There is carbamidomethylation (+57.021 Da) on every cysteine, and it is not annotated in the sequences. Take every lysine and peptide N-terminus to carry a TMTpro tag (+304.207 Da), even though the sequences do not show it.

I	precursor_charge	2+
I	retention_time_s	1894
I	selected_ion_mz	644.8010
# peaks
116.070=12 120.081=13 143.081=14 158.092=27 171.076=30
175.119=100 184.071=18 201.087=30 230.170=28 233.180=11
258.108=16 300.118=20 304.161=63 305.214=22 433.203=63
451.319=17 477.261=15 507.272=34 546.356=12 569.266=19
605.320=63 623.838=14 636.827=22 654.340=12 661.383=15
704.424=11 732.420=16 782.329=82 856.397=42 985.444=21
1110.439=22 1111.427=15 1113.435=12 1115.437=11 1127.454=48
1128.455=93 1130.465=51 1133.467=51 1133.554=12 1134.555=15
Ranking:
  SDFSN(deam)EER	99%
Formula: C47[13C]7H82N12[15N]2O22; Calculated monoisotopic mass: 1287.5904 Da; Error: -2.3 ppm; Backbone bonds with an ion: 5 of 7; Observed mass: 1287.587 Da
Ion assignments: 175.119 (y1), 782.329 (y6), 433.203 (y3), 304.161 (y2), 856.397 (b5), 507.272 (b2), 158.092 (y1-NH3), 305.214 (whole tag), 985.444 (b6), 120.081 (immonium F), 654.340 (b3)

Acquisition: Source organism: Homo sapiens. The protease used was trypsin. Measured on Orbitrap Exploris 480 (HCD).